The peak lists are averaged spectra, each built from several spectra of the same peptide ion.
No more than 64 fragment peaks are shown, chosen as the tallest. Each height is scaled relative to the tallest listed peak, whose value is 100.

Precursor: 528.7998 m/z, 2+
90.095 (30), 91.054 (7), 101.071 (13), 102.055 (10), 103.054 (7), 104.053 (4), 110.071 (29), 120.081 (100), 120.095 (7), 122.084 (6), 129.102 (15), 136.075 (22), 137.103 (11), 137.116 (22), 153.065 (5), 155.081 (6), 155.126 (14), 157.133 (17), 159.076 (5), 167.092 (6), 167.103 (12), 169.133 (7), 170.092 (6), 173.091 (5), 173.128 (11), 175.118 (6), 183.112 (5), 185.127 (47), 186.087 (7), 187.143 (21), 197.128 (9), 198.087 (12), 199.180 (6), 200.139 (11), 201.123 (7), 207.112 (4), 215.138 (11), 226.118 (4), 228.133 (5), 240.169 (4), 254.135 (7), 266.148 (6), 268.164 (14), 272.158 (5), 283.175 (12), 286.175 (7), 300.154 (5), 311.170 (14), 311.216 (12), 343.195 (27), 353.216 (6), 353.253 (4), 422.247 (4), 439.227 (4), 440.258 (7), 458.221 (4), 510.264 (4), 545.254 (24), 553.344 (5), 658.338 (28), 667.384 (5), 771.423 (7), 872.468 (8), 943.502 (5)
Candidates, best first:
- LATLLSDASR[+10.0083] - confident
Mods: a heavy SILAC label on R10
Interpreted peaks:
185.13  b2
658.34  y6
343.20  y3
545.25  y5
157.13  a2
268.16  b3-H2O
872.47  b9
771.42  y7
286.18  b3
272.16  y2
943.50  y9
458.22  y4

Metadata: The analysed material came from Escherichia coli. Fragmentation by HCD.